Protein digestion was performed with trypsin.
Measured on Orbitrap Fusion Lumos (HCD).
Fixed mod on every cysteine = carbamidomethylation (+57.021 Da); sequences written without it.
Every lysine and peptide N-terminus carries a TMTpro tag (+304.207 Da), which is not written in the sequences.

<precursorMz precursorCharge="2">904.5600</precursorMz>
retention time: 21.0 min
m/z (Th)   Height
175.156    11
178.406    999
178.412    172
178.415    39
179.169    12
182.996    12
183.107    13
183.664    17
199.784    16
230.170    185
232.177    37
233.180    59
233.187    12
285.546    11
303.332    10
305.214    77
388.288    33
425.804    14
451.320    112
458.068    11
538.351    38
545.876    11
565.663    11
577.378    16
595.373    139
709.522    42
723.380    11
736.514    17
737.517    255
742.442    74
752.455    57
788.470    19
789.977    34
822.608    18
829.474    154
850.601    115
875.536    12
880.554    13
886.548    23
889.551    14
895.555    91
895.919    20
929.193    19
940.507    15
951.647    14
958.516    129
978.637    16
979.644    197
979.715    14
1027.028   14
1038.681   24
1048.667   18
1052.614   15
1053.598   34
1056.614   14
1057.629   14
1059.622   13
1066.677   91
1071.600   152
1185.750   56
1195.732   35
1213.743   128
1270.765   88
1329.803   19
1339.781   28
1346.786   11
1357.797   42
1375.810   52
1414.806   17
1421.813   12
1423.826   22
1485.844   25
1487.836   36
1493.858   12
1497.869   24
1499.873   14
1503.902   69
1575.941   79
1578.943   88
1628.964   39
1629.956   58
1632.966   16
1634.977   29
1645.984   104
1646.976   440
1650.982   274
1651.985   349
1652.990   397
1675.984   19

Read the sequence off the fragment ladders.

The neutral mass of the precursor (m/z 904.5600, 2+) is 1807.105 Da.

y-ion ladder, read starting at the C-terminus, from H2O plus a proton (19.018):
y1 451.320: +432.302 = K(+304.21)
y2 538.351: +87.031 = S
y3 595.373: +57.022 = G
y4 742.442: +147.069 = F
y5 829.474: +87.032 = S
y6 958.516: +129.042 = E
y7 1071.600: +113.084 = L/I
How far from the last y ion to MH+? 736.51 = K(+304.21) with the terminal +304.21

Reading the b ions from the N-terminus, with a proton (1.007) as the start:
b1 737.517: +736.510 = K(+304.21) with the terminal +304.21
b2 850.601: +113.084 = L/I
b3 979.644: +129.043 = E
b4 1066.677: +87.033 = S
b5 1213.743: +147.066 = F
b6 1270.765: +57.022 = G
b7 1357.797: +87.032 = S
Last b ion to whole peptide (MH+, less water): 432.31 = K(+304.21)

Matched peptide: KIESFGSK. Calculated mass: 1807.103 Da. The ladders do not distinguish L from I.

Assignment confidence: 99%
Marked peaks:
tag ion	305.214
y1	451.320
y2	538.351
y3	595.373
a1	709.522
b1	737.517
y4	742.442
a2	822.608
y5	829.474
b2	850.601
precursor-H2O^2+	895.555
y6-H2O	940.507
a3	951.647
y6	958.516
b3	979.644
a4	1038.681
b4-H2O	1048.667
y7-H2O	1053.598
b4	1066.677
y7	1071.600
a5	1185.750
b5-H2O	1195.732
b5	1213.743
b6	1270.765
a7	1329.803
b7-H2O	1339.781
b7	1357.797